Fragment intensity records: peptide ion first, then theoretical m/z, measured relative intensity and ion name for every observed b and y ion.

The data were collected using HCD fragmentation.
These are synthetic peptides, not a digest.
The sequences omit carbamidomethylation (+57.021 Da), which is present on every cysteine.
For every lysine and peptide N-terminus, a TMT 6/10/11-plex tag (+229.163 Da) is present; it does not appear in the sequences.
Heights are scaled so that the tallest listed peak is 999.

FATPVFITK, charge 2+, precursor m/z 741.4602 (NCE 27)
376.276 250 y1
377.239 270 b1
448.276 430 b2
477.323 300 y2
549.323 999 b3
590.407 100 y3
737.476 240 y4
745.445 160 b5
892.513 120 b6
933.597 909 y6
1005.597 80 b7
1034.645 270 y7
1105.682 160 y8
1106.645 100 b8

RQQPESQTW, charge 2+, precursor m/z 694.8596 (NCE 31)
205.097 370 y1
306.145 529 y2
370.224 50 b4^2
386.271 120 b1
434.203 30 y3
434.746 500 b5^2
478.262 200 b6^2
514.330 110 b2
521.235 30 y4
542.291 999 b7^2
592.815 889 b8^2
642.388 519 b3
747.331 260 y6
868.484 250 b5
955.516 180 b6
1083.574 400 b7
1184.622 120 b8

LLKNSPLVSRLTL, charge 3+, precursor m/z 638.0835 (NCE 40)
132.102 70 y1
233.150 200 y2
343.254 629 b1
407.302 270 b3^2
456.338 300 b2
464.323 380 b4^2
502.335 50 y4
507.839 739 b5^2
556.366 40 b6^2
589.367 180 y5
612.908 999 b7^2
662.442 370 b8^2
688.435 170 y6
705.958 230 b9^2
728.956 200 y11^2
785.498 490 y12^2
801.519 100 y7
898.572 430 y8
927.639 30 b4
985.604 180 y9
1014.671 30 b5
1099.647 190 y10

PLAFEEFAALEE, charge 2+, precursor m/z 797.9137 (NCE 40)
148.060 60 y1
440.307 160 b2
511.344 380 b3
658.413 330 b4
787.455 410 b5
916.498 999 b6
1063.566 190 b7
1134.603 140 b8
1205.640 50 b9

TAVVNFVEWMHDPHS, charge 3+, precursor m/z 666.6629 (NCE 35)
243.109 330 y2
296.627 30 y5^2
331.218 40 b1
340.162 699 y3
402.255 180 b2
455.188 110 y4
501.323 629 b3
519.709 10 y8^2
592.247 150 y5
600.392 450 b4
714.435 999 b5
723.288 90 y6
829.914 120 b12^2
861.503 370 b6
878.440 10 b13^2
909.367 70 y7
960.572 110 b7
1038.410 90 y8
1089.614 230 b8
1137.478 30 y9
1275.693 30 b9
1406.734 10 b10